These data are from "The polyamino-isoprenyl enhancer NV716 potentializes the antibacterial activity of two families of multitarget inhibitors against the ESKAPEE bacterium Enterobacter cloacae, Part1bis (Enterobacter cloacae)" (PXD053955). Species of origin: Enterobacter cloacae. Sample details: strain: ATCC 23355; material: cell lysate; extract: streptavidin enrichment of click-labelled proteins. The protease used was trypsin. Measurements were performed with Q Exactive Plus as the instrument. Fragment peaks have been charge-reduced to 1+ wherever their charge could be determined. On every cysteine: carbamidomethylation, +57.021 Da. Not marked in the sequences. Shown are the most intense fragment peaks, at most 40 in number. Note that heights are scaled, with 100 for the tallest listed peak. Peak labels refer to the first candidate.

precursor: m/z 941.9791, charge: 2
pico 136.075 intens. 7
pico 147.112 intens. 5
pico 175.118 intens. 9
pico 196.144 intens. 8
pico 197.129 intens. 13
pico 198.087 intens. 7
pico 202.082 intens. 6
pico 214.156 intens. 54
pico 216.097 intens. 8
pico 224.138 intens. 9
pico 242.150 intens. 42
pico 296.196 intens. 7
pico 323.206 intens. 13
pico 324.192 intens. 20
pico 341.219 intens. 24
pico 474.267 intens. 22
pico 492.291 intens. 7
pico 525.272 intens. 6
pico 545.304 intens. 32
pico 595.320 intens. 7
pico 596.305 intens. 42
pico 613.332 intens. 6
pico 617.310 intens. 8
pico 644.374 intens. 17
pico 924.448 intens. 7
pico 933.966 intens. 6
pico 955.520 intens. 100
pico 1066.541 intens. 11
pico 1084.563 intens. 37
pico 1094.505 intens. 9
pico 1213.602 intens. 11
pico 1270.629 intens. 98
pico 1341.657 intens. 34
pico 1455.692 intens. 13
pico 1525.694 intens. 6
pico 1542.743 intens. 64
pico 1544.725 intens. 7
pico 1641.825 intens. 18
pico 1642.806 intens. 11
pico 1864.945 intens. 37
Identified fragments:
m/z 147.112: y1+
m/z 474.267: y4+
m/z 545.304: y5+
m/z 644.374: y6+
m/z 955.520: y9+
m/z 1084.563: y10+
m/z 1213.602: y11+
m/z 1270.629: y12+
m/z 1341.657: y13+
m/z 1455.692: y14+
m/z 1542.743: y15+
m/z 1641.825: y16+
m/z 242.150: b2+
m/z 341.219: b3+
m/z 613.332: b6+
m/z 1066.541: y10-H2O+
m/z 1525.694: y15-NH3+
m/z 224.138: b2-H2O+
m/z 323.206: b3-H2O+
m/z 324.192: b3-NH3+
m/z 525.272: b5-NH3+
m/z 595.320: b6-H2O+
m/z 596.305: b6-NH3+
m/z 214.156: a2+
m/z 202.082: internal SN
m/z 1642.806: y16+ isotope
Top hit: QIVSNAGEEPS[Formyl]VVANNVK
Reliability: probable
Modified residues: formylation on S11
Theoretical neutral mass: 1881.9432 Da
Precursor error: +0.2 ppm
Matched intensity: 83%
Bonds covered: 12 of 17
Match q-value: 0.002
Neutral mass: 1881.944 Da
Residues the ladder does not order: Q1-I2, P10-V12, N15-V17